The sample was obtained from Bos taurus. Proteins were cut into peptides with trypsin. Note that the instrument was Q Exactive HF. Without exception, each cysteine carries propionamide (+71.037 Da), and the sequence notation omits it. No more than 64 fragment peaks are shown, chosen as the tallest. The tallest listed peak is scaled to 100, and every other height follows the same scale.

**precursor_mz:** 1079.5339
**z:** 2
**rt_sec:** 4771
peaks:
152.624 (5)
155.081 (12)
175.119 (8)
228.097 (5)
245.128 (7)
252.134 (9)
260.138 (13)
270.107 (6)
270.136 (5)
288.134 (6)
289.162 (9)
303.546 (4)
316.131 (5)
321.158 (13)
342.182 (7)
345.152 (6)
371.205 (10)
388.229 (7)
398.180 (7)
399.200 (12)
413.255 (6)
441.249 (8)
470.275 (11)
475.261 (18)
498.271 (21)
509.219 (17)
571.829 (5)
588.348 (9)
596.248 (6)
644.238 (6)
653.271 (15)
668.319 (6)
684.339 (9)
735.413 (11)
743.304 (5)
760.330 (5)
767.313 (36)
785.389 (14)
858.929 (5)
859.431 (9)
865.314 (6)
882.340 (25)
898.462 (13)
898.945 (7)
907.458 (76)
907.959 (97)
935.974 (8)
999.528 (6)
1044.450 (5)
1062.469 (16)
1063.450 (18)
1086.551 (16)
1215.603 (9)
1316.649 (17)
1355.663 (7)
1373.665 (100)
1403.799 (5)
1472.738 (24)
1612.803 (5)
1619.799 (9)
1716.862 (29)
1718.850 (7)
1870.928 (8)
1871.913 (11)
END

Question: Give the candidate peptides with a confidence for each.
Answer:
1. TWGPPFVGTESTYFLSVNR [0.99]

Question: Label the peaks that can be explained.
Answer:
1373.665 → y12
907.959 → y16^2 iso1
907.458 → y16^2
1716.862 → y15
1472.738 → y13
498.271 → int PPFVG
475.261 → y4
1316.649 → y11
1086.551 → y9
785.389 → b7
260.138 → a2
898.462 → y7
155.081 → int GP
399.200 → int GPPF
735.413 → y6
371.205 → y3-NH3
252.134 → int GPP
859.431 → y15^2 iso1
1215.603 → y10
289.162 → y2
588.348 → y5
1619.799 → y14
1870.928 → y17
441.249 → int PPFV
935.974 → y17^2
175.119 → y1
1355.663 → y12-H2O
342.182 → int PPF
388.229 → y3
245.128 → int PF
898.945 → y16-NH3^2
288.134 → b2
999.528 → y8
668.319 → b6-H2O
345.152 → b3
858.929 → y15^2

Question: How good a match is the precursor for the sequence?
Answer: Calculation gives m/z 1079.5338, hence an error of +0.1 ppm.

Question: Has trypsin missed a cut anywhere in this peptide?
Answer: No site was missed.